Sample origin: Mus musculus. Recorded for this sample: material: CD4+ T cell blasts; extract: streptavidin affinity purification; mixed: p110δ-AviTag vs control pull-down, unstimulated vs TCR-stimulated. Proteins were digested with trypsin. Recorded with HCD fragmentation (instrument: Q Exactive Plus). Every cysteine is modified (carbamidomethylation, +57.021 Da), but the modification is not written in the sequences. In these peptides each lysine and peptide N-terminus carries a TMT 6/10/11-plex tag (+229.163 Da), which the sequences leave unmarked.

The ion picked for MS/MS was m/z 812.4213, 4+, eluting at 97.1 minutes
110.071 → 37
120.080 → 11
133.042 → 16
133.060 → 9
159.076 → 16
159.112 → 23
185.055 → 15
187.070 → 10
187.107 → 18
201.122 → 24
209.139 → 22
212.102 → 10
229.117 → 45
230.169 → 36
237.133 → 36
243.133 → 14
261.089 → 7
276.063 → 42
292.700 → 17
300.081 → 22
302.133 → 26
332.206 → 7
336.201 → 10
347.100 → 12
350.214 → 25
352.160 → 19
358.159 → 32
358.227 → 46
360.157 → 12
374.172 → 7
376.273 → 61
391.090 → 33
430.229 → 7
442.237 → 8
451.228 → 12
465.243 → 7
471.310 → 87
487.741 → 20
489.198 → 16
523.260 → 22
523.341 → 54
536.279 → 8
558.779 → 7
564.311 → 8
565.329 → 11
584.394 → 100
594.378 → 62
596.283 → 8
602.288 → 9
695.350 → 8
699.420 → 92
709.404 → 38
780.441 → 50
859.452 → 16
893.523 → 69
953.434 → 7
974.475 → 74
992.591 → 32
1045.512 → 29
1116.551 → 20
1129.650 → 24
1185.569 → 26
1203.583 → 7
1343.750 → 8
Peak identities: 376.27 is y1 +K, 523.34 is y2 +F, 594.38 is y3 +A, 709.40 is y4 +D, 780.44 is y5 +A, 893.52 is y6 +L, 992.59 is y7 +V, 1129.65 is y8 +H, 565.33 is y8(2+), 1343.75 is y10 +DV, 358.23 is b1 +Q, 471.31 is b2 +L, 584.39 is b3 +L, 699.42 is b4 +D, 859.45 is b5 +C, 974.48 is b6 +D, 1045.51 is b7 +A, 1116.55 is b8 +A, 1203.58 is b9 +S, 1185.57 is b9-H2O, 159.08 is int AS, 159.11 is int SV-CO, 187.07 is int DA, 187.11 is int SV, 201.12 is int LD-CO, 209.14 is int VH-CO, 229.12 is int LD, 237.13 is int VH, 243.13 is int LE, 261.09 is int EM, 276.06 is int DC, 302.13 is int SVD, 336.20 is int VHV, 347.10 is int CDA, 350.21 is int HVL, 352.16 is int DVH, 358.16 is int DLE, 360.16 is int MID, 374.17 is int LEM, 391.09 is int DCD, 451.23 is int DVHV, 465.24 is int IDVH, 489.20 is int DLEM, 110.07 is Imm-H, 120.08 is Imm-F, 133.04 is Imm-C(cam), 230.17 is intact tag
Possible identities: {"QLLDCDAASVDLEMIDVHVLADAFK": 0.99}
Modifications: only the fixed ones
Precursor error: -4.8 ppm
Cleavages seen: 18 of 24
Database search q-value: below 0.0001
Species: Mus musculus
Stretches of unproven order: V10-I15, D16-V17